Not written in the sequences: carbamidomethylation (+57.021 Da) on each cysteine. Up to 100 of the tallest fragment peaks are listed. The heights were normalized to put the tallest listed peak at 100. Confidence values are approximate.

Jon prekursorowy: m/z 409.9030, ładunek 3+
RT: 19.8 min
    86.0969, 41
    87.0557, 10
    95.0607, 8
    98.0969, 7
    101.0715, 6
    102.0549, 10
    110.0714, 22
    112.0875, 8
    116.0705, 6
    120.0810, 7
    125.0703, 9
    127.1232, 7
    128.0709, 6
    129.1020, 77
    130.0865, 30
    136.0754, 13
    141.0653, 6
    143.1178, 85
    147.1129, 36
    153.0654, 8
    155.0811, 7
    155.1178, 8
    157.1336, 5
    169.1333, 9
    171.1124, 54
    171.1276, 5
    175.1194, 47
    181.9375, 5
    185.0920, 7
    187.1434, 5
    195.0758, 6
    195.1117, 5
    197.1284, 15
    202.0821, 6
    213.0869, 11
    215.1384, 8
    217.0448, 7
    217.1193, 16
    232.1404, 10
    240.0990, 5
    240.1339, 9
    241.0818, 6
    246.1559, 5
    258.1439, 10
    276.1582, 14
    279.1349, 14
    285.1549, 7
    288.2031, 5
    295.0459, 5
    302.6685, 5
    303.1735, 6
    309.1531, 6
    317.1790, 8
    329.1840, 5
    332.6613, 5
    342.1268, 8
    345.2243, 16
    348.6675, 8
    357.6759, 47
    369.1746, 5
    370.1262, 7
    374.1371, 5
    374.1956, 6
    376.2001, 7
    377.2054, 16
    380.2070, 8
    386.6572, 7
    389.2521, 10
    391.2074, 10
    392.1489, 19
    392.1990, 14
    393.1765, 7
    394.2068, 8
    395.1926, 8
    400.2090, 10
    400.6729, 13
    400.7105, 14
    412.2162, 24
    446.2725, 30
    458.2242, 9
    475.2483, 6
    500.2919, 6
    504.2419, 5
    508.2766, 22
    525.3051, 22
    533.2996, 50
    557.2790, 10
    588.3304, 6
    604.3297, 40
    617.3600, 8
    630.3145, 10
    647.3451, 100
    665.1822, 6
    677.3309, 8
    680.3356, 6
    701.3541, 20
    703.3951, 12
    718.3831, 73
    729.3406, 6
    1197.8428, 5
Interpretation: (+26.02)-KQEIVAEKEK
Posterior probability: 70%
Peaks accounted for: 86.10 [imm(L/I)], 101.07 [imm(Q)], 102.05 [imm(E)], 127.12 [a1], 129.10 [y1-H2O], 130.09 [y1-NH3], 147.11 [y1], 155.12 [b1], 258.14 [y2-H2O], 276.16 [y2], 302.67 [y5^2], 329.18 [int(AEK)], 394.21 [b3-H2O], 395.19 [b3-NH3], 412.22 [b3], 458.22 [int(AEKE)], 508.28 [b4-NH3], 525.31 [b4], 533.30 [y4], 604.33 [y5], 703.40 [y6]

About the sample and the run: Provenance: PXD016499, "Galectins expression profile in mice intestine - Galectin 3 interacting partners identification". This one is from Mus musculus. Recorded for this sample: strain: C57BL/6; material: jejunum enterocytes. The proteins underwent trypsin digestion. Fragmentation = HCD.